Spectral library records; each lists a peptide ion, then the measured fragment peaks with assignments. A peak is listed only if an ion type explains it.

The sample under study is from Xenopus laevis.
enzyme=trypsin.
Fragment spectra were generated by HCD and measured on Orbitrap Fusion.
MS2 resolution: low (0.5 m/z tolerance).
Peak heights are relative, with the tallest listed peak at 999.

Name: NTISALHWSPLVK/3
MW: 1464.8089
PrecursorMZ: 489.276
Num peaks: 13
129.1 999 y1-H2O
147.1 907 y1
159.1 574 immonium W
246.1 374 y2
369.4 180 b7 2+
433.5 283 y7 2+
456.3 467 y4
543.4 307 y5
569.5 747 y10 2+
626.1 271 y11 2+
651.3 437 b12-H2O 2+
729.4 348 y6
866.5 220 y7
Estimated confidence: 99%